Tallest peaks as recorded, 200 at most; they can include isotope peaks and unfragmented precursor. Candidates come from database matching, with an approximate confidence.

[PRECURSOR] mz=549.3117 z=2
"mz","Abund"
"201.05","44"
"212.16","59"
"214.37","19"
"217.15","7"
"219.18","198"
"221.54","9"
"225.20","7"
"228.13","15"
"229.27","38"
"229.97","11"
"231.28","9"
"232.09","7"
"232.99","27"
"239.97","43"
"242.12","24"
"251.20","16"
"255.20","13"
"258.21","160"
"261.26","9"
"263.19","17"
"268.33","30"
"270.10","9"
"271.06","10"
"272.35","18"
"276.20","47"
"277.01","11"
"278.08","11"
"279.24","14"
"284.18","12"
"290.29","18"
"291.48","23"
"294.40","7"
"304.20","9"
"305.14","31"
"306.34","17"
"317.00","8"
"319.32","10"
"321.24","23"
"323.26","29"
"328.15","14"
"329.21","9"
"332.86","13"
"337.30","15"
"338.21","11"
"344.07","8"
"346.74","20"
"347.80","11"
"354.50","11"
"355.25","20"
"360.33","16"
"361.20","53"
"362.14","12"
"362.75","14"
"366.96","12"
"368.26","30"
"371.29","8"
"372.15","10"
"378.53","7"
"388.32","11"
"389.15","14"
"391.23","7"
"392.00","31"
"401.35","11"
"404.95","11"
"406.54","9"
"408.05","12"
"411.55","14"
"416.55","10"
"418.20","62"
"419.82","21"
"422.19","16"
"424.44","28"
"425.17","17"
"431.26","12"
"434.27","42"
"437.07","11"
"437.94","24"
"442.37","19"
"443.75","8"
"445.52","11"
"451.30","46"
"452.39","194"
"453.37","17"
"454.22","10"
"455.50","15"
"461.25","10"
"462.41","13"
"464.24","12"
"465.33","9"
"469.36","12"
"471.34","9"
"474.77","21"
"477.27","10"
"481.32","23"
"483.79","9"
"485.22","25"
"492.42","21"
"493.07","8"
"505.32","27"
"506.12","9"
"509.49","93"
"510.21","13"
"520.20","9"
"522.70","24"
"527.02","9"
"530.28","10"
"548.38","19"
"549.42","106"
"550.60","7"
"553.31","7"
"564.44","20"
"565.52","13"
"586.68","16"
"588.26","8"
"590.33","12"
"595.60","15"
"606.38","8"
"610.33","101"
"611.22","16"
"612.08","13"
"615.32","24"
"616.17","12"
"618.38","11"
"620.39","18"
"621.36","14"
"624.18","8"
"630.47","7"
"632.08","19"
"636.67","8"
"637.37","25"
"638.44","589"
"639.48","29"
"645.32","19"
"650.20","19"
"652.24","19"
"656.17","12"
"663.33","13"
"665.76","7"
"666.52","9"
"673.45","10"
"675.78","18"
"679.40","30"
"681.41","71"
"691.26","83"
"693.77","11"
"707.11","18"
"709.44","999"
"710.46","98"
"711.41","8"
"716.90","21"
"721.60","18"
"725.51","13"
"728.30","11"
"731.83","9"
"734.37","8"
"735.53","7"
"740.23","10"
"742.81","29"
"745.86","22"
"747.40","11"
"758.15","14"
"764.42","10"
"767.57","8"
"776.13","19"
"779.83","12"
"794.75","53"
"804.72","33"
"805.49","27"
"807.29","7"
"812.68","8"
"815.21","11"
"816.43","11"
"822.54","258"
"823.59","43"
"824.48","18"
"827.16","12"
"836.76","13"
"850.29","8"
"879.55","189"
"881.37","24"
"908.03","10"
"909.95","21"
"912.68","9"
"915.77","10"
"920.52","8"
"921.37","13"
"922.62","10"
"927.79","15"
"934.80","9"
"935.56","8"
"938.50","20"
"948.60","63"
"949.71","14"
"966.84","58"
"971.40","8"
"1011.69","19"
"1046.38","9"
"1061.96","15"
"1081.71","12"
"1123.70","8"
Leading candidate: (+304.21)-FGEALGSL - 99%
Modifications: a TMTpro tag on the N-terminus; Chemical formula: C44[13C]7H81N9[15N]2O15; Bonds covered: 6 of 7; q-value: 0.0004; Protein's organism: Homo sapiens; Measured neutral mass: 1096.609 Da; Order not shown by the fragments: S7-L8
Annotation:
219.18	y2
276.20	y3
452.39	b1
509.49	b2
638.44	b3
709.44	b4
822.54	b5
879.55	b6
258.21	y3-H2O
948.60	b7-H2O
424.44	a1
481.32	a2
610.33	a3
681.41	a4
453.37	b1 isotope
639.48	b3 isotope
710.46	b4 isotope
823.59	b5 isotope
949.71	b7-H2O isotope

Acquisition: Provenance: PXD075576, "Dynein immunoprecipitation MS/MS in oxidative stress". The sample derives from Homo sapiens. Proteolysis: trypsin. Instrument and fragmentation method: Orbitrap Eclipse, HCD. Fragment masses are of low resolution, good to about 0.5 m/z.